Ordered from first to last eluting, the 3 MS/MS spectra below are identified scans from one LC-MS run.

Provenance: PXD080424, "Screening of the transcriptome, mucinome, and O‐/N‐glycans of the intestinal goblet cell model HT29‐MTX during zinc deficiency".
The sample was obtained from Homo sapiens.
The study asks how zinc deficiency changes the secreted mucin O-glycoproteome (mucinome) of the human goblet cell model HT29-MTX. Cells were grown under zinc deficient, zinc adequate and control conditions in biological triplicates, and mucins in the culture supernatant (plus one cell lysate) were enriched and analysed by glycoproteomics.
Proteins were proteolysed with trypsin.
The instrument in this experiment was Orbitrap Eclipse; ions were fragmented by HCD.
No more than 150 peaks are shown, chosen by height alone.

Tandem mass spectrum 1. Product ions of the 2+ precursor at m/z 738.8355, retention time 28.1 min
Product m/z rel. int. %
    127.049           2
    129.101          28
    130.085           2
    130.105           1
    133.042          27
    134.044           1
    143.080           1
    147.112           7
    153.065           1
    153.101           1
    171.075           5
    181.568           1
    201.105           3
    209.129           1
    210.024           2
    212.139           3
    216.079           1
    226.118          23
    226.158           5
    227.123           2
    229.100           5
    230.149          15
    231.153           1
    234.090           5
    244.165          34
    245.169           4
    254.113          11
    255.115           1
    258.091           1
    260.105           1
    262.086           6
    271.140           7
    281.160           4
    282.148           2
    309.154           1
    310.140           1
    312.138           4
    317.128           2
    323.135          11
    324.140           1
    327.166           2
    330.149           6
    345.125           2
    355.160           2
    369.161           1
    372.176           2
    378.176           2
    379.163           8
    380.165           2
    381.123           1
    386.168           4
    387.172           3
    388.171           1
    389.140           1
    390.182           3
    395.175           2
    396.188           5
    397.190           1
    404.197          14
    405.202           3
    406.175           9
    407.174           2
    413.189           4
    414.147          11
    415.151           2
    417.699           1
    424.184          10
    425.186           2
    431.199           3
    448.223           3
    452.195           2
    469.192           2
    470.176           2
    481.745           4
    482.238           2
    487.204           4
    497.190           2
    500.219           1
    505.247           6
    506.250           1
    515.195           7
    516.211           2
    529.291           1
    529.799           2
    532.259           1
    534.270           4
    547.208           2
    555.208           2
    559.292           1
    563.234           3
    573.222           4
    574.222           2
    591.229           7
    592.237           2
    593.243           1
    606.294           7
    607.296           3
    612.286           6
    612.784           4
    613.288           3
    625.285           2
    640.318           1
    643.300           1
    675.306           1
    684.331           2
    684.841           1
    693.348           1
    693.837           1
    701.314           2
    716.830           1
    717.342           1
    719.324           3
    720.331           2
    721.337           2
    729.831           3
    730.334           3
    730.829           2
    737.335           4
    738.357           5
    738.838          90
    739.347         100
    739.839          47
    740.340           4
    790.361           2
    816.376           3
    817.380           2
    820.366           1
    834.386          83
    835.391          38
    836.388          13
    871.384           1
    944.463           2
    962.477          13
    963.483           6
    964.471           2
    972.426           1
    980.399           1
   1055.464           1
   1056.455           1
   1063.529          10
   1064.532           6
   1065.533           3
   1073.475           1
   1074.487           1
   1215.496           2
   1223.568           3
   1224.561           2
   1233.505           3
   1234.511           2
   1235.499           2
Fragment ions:
147.112 y1 +K
244.165 y2 +P
404.197 y3 +C(cam)
505.247 y4 +T
606.294 y5 +T
834.386 y7 +PM
417.699 y7(2+)
962.477 y8 +K
481.745 y8(2+)
1063.529 y9 +T
532.259 y9(2+)
1223.568 y10 +C(cam)
612.286 y10(2+)
254.113 b3 +D(-h2o)GV
414.147 b4 +C(cam)
515.195 b5 +T
643.300 b6 +K
871.384 b8 +PM
972.426 b9 +T
1073.475 b10 +T
1233.505 b11 +C(cam)
129.101 y1-H2O
130.085 y1-NH3
226.158 y2-H2O
719.324 y6-H2O
816.376 y7-H2O
944.463 y8-H2O
497.190 b5-H2O
625.285 b6-H2O
1055.464 b10-H2O
1056.455 b10-NH3
1215.496 b11-H2O
127.049 a2
226.118 a3
729.831 parent-H2O(2+)
738.838 parent(2+)
201.105 internal PM-CO
212.139 internal TK-H2O
229.100 internal PM
230.149 internal TK
234.090 internal C(cam)T-CO
258.091 internal C(cam)P
260.105 internal VC(cam)
262.086 internal C(cam)T
312.138 internal PMT-H2O
317.128 internal GVC(cam)
330.149 internal PMT
390.182 internal C(cam)TK
431.199 internal PMTT
591.229 internal PMTTC(cam)
133.042 immonium C(cam)
130.105 y1-H2O M+1
134.044 immonium C(cam) M+1
227.123 a3 M+1
231.153 internal TK M+1
245.169 y2 M+1
255.115 b3 M+1
405.202 y3 M+1
415.151 b4 M+1
506.250 y4 M+1
592.237 internal PMTTC(cam) M+1
593.243 internal PMTTC(cam) M+2
607.296 y5 M+1
612.784 y10(2+) M+1
613.288 y10(2+) M+2
720.331 y6-H2O M+1
730.334 parent-H2O(2+) M+1
730.829 parent-H2O(2+) M+2
817.380 y7-H2O M+1
835.391 y7 M+1
836.388 y7 M+2
963.483 y8 M+1
1064.532 y9 M+1
1065.533 y9 M+2
1074.487 b10 M+1
1224.561 y10 M+1
1234.511 b11 M+1
Likeliest peptide: D(-h2o)GVC(cam)TKPMTTC(cam)PK
Estimated confidence: 85%
Runners-up: something else (15%)
Cleavages seen: 9 of 12 | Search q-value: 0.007 | Observed mass: 1475.656 Da

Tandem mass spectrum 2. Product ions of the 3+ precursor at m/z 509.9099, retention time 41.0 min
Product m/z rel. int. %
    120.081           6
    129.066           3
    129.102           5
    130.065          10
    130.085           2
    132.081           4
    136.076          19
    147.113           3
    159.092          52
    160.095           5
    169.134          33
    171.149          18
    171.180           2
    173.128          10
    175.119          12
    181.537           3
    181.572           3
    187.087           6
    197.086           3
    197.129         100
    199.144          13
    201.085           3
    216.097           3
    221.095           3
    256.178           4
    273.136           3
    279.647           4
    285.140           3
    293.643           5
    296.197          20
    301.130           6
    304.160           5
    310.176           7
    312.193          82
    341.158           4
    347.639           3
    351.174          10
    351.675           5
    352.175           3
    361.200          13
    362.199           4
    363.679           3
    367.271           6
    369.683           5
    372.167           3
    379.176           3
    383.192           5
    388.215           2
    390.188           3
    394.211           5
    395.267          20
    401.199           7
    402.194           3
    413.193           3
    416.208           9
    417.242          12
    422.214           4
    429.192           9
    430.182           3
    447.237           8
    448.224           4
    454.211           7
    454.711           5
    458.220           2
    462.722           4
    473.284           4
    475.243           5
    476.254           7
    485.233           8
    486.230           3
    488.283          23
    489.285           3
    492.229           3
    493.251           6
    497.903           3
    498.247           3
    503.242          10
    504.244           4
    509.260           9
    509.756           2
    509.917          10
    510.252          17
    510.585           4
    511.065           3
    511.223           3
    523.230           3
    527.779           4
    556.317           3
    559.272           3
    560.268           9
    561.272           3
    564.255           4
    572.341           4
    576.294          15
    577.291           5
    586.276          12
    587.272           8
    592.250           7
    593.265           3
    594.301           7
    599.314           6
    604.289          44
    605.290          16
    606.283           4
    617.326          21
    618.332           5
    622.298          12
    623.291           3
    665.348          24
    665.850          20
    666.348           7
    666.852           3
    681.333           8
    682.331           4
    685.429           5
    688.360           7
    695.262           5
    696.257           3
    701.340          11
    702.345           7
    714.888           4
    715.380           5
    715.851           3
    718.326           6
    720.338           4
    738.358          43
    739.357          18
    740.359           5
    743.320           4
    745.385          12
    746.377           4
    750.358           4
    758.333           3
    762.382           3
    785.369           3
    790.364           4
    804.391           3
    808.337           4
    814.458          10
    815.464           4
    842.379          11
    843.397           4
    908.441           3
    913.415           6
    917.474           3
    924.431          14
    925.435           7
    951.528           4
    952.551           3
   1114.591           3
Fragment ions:
147.113 y1 +K
310.176 y2 +Y
447.237 y3 +H
594.301 y4 +F
681.333 y5 +S
738.358 y6 +G
369.683 y6(2+)
924.431 y7 +W
462.722 y7(2+)
256.178 b2 +RV
416.208 b3 +C(cam)
503.242 b4 +S
604.289 b5 +T
790.364 b6 +W
129.102 y1-H2O
130.085 y1-NH3
576.294 y4-H2O
720.338 y6-H2O
454.211 y7-NH3(2+)
120.081 b2-NH3(2+)
485.233 b4-H2O
586.276 b5-H2O
293.643 b5-H2O(2+)
388.215 a3
475.243 a4
372.167 internal SFH
429.192 internal GSFH
136.076 immonium Y
159.092 immonium W
160.095 immonium W M+1
454.711 y7-NH3(2+) M+1
504.244 b4 M+1
605.290 b5 M+1
682.331 y5 M+1
739.357 y6 M+1
740.359 y6 M+2
925.435 y7 M+1
Likeliest peptide: RVC(cam)STWGSFHYK
Estimated confidence: 99%
Cleavages seen: 10 of 11 | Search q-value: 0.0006 | Observed mass: 1526.708 Da

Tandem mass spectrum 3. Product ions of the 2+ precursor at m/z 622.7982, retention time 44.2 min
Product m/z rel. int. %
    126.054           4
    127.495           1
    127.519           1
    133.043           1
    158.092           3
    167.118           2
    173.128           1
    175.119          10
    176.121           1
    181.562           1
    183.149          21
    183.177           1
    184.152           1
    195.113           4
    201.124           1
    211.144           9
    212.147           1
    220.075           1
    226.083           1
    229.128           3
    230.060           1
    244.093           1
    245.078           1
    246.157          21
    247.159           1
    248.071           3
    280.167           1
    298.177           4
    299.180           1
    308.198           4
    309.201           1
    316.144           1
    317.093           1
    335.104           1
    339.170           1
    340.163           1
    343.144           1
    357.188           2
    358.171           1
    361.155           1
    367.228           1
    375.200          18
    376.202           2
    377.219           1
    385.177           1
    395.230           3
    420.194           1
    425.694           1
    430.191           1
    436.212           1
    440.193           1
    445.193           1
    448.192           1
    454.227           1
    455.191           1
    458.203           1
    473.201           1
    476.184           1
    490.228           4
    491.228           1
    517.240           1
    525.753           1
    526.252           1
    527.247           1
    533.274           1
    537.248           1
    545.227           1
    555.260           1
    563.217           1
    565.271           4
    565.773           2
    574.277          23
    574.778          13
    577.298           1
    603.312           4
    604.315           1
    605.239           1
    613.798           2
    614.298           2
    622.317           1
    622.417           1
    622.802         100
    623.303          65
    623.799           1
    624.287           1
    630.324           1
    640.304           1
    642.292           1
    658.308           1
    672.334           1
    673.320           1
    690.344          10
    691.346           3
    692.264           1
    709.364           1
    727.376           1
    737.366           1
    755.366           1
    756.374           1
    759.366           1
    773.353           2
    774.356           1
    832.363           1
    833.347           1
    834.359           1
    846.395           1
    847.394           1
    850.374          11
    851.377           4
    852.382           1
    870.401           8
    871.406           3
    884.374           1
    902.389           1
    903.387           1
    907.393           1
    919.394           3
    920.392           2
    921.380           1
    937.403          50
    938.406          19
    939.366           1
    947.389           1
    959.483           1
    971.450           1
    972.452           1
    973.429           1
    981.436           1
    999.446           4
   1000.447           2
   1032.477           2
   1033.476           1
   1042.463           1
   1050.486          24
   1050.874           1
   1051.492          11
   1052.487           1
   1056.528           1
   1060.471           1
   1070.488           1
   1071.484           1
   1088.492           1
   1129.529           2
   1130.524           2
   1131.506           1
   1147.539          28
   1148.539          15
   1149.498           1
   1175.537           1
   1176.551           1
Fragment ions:
175.119 y1 +R
246.157 y2 +A
375.200 y3 +E
490.228 y4 +D
603.312 y5 +L
690.344 y6 +S
850.374 y7 +C(cam)
425.694 y7(2+)
937.403 y8 +S
1050.486 y9 +L
525.753 y9(2+)
1147.539 y10 +P
574.277 y10(2+)
195.113 b2 +PP
308.198 b3 +L
395.230 b4 +S
555.260 b5 +C(cam)
642.292 b6 +S
755.366 b7 +L
870.401 b8 +D
999.446 b9 +E
1070.488 b10 +A
158.092 y1-NH3
229.128 y2-NH3
357.188 y3-H2O
358.171 y3-NH3
473.201 y4-NH3
672.334 y6-H2O
673.320 y6-NH3
832.363 y7-H2O
833.347 y7-NH3
919.394 y8-H2O
1032.477 y9-H2O
517.240 y9-NH3(2+)
1129.529 y10-H2O
1130.524 y10-NH3
565.271 y10-H2O(2+)
377.219 b4-H2O
537.248 b5-H2O
737.366 b7-H2O
981.436 b9-H2O
167.118 a2
614.298 a6
971.450 a9
613.798 parent-H2O(2+)
622.802 parent(2+)
173.128 internal LS-CO
183.149 internal PL-CO
201.124 internal LS
211.144 internal PL
220.075 internal SC(cam)-CO
230.060 internal SC(cam)-H2O
245.078 internal DE
248.071 internal SC(cam)
280.167 internal PLS-H2O
298.177 internal PLS
317.093 internal SC(cam)S-H2O
335.104 internal SC(cam)S
343.144 internal LSC(cam)-H2O
361.155 internal LSC(cam)
445.193 internal SLDE
476.184 internal C(cam)SLD
133.043 immonium C(cam)
176.121 y1 M+1
184.152 internal PL-CO M+1
212.147 internal PL M+1
247.159 y2 M+1
299.180 internal PLS M+1
309.201 b3 M+1
376.202 y3 M+1
491.228 y4 M+1
526.252 y9(2+) M+1
565.773 y10-H2O(2+) M+1
574.778 y10(2+) M+1
604.315 y5 M+1
623.303 parent(2+) M+1
691.346 y6 M+1
756.374 b7 M+1
851.377 y7 M+1
852.382 y7 M+2
871.406 b8 M+1
920.392 y8-H2O M+1
938.406 y8 M+1
972.452 a9 M+1
1000.447 b9 M+1
1033.476 y9-H2O M+1
1051.492 y9 M+1
1052.487 y9 M+2
1071.484 b10 M+1
1148.539 y10 M+1
Likeliest peptide: PPLSC(cam)SLDEAR
Estimated confidence: 99%
Cleavages seen: 10 of 10 | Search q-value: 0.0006 | Observed mass: 1243.582 Da